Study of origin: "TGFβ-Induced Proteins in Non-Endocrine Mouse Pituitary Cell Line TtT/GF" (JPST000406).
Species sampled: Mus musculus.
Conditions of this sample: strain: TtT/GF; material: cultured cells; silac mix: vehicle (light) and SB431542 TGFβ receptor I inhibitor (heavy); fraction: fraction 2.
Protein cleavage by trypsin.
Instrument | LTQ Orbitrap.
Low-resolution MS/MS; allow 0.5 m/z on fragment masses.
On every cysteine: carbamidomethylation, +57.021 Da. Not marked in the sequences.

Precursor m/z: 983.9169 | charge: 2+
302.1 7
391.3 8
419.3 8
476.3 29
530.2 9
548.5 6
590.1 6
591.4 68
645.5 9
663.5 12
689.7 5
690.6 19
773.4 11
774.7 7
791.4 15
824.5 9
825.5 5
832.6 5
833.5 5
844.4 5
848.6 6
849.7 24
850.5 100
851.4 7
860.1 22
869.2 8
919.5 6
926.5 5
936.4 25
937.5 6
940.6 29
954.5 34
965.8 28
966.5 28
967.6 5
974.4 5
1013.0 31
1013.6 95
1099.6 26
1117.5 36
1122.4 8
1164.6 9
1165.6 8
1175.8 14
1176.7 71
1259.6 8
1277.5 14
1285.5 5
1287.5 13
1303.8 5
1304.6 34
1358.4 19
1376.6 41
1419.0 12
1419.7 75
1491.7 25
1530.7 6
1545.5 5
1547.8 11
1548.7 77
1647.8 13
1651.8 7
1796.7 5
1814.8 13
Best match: FTAVEDQYYCVDCYK(+6) - confident, 99%
Mods: a heavy SILAC label on K15
Bonds covered: 13 of 14
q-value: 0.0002
Protein's organism: Mus musculus
Order not fixed by the main ion series: F1-T2
What each peak is:
- 302.1: b(3)-H2O
- 391.3: a(4)
- 419.3: b(4)
- 476.3: y(3)
- 530.2: b(5)-H2O
- 548.5: b(5)
- 591.4: y(4)
- 645.5: b(6)-H2O
- 663.5: b(6)
- 690.6: y(5)
- 773.4: b(7)-H2O
- 791.4: b(7)
- 824.5: y(12)²⁺
- 832.6: y(6)-H2O
- 850.5: y(6)
- 851.4: y(6) 13C
- 860.1: y(13)²⁺
- 926.5: a(8)
- 936.4: b(8)-H2O
- 954.5: b(8)
- 1013.6: y(7)
- 1099.6: b(9)-H2O
- 1117.5: b(9)
- 1176.7: y(8)
- 1259.6: b(10)-H2O
- 1277.5: b(10)
- 1287.5: y(9)-NH3
- 1304.6: y(9)
- 1376.6: b(11)
- 1419.7: y(10)
- 1491.7: b(12)
- 1530.7: y(11)-H2O
- 1548.7: y(11)
- 1647.8: y(12)
- 1651.8: b(13)
- 1796.7: b(14)-H2O
- 1814.8: b(14)